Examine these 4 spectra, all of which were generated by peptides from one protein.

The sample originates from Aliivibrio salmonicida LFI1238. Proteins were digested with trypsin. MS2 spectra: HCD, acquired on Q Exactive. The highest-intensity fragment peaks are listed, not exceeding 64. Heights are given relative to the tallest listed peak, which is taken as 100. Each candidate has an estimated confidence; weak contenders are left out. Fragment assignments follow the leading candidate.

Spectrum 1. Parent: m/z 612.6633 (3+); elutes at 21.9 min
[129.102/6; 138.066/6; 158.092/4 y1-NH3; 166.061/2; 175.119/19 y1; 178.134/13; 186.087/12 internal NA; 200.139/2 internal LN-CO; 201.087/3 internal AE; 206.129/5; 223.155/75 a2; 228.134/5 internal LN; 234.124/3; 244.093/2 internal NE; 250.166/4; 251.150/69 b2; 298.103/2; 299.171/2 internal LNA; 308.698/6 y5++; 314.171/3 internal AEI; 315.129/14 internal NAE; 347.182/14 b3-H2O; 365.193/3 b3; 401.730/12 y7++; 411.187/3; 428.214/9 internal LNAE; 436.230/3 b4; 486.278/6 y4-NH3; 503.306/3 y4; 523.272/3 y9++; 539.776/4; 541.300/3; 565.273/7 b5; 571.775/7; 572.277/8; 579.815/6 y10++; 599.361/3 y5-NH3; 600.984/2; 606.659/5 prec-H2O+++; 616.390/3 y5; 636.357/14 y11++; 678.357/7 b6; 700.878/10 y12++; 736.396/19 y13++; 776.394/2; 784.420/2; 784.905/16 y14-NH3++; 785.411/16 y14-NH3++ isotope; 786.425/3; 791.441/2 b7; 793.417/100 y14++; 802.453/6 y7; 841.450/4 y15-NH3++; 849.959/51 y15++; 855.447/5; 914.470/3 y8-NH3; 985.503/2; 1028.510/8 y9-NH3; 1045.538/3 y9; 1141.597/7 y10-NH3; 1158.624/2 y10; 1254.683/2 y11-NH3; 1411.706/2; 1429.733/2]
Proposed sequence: HLNAEIINEGEIATRR [very strong, 99%]

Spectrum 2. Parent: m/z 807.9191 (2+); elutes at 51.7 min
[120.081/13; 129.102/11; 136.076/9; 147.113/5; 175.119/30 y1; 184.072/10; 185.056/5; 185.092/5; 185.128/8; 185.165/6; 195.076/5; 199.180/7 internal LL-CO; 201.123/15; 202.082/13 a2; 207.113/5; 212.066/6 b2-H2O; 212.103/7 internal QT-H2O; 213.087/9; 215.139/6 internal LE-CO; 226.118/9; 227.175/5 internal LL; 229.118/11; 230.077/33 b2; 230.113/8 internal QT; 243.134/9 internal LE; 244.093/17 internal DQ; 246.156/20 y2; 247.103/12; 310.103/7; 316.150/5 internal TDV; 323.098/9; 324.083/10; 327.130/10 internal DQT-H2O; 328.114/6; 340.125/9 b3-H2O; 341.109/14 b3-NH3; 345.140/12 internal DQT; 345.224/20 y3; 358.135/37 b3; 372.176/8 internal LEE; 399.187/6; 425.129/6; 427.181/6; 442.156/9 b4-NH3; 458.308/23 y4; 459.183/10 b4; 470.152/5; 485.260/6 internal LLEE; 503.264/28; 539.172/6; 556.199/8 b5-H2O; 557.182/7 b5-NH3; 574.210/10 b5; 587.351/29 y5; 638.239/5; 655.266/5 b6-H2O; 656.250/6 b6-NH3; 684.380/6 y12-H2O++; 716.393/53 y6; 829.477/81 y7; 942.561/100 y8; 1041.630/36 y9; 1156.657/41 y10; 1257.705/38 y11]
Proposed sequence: NDQTDVLLEEIVAR [very strong, 99%]

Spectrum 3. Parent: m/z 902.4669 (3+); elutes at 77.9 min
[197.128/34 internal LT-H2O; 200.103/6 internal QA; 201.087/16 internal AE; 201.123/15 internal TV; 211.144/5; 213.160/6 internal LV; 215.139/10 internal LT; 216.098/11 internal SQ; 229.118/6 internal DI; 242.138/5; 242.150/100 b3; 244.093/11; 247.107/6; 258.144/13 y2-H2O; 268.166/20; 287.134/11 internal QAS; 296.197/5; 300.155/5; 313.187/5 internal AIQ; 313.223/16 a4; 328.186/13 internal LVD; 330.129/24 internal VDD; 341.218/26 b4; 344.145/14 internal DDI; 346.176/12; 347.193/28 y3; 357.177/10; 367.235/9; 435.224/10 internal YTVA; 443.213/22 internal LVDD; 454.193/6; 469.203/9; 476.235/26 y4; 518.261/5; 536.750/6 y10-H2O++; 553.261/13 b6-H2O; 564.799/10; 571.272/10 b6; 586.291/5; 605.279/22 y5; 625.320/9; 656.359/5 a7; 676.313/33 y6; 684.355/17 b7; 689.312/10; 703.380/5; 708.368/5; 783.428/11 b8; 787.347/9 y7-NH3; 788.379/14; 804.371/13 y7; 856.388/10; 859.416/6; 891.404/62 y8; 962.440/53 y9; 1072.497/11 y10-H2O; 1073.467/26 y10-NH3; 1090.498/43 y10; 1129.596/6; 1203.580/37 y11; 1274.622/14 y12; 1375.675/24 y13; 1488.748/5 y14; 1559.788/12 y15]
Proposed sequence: GALVDDIVYTVALTAIQASQAEEAEK [very strong, 99%]

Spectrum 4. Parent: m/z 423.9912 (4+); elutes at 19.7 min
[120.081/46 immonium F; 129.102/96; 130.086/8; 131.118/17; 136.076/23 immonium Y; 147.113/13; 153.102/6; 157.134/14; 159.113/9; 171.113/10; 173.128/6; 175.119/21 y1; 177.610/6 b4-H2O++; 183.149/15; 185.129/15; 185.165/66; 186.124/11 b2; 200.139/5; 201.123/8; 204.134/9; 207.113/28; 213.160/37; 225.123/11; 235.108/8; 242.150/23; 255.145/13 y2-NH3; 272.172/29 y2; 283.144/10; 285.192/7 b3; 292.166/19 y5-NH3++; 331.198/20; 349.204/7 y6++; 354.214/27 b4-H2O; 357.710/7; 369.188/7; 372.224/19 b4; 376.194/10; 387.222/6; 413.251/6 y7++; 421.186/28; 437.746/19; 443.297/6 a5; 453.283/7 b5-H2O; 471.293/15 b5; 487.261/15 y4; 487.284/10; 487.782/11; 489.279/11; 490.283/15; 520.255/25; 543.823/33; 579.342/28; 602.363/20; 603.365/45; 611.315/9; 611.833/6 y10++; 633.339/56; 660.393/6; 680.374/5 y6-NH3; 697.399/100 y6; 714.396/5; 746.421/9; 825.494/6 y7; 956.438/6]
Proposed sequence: KGVSVSFYKPISQPR [very strong, 99%]

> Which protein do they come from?
Phosphate acetyltransferase (pta, B6EI60).

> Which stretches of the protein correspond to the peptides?
KGVSVSFYKPISQPR (30-44), NDQTDVLLEEIVAR (80-93), HLNAEIINEGEIATRR (237-252), GALVDDIVYTVALTAIQASQAEEAEK (692-717).

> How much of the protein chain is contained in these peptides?
71 of 723 residues, which is 10%.